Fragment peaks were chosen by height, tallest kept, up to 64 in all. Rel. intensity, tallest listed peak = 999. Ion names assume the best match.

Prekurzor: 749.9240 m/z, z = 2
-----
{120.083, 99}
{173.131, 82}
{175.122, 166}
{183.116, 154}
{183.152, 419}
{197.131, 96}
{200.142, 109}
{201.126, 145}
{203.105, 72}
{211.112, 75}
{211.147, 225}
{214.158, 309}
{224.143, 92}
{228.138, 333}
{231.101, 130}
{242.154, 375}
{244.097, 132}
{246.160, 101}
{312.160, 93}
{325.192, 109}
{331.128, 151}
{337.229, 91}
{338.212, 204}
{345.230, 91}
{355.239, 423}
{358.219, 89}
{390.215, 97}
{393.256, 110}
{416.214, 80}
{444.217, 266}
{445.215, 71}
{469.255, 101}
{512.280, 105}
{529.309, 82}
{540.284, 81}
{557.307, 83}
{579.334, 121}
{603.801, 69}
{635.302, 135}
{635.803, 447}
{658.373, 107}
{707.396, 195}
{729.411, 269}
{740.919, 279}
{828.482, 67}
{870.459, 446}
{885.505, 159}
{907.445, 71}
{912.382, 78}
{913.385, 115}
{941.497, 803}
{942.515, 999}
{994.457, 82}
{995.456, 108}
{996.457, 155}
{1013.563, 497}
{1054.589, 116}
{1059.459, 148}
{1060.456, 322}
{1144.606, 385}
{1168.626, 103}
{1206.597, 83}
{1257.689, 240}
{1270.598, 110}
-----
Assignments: y1 +R 175.122; y3 +GL 345.230; y6 +ANQ 658.373; y7 +A 729.411; y8 +V 828.482; y9 +G 885.505; y11 +AG 1013.563; y12 +M 1144.606; y13 +L 1257.689; b2 +QL 242.154; b3 +L 355.239; b2-H2O 224.143; b3-H2O 337.229; b3-NH3 338.212; b4-NH3 469.255; a2 214.158; precursor-H2O++ 740.919; internal GVA 228.138; internal LLM 358.219
Match: QLLMAGGVAANQGLR
Assignment confidence: 0.99
Mods: none
Elemental formula: C63H111N21O19S
Theoretical neutral mass: 1497.8086 Da
Matched intensity: 35%
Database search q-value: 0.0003
Protein's organism: Brochothrix thermosphacta
Further peaks fit a co-eluting peptide: ISENIAYQYAVAR, 2+, precursor 749.40. Ions: b2 201.126; y2 246.160; b4 444.217; y5 579.334; y6 707.396; y7 870.459; y8 941.497; y9 1054.589; y10 1168.626

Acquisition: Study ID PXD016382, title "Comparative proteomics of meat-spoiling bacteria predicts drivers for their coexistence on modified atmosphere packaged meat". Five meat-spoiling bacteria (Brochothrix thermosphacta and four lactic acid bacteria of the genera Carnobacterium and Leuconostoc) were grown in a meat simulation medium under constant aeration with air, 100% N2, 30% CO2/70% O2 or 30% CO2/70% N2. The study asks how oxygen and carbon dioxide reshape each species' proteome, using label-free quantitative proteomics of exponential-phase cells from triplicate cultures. The sample: material: bacterial cells; medium: meat simulation medium; time: exponential growth phase. Proteolysis was carried out with trypsin. Instrument: Q Exactive HF-X, HCD.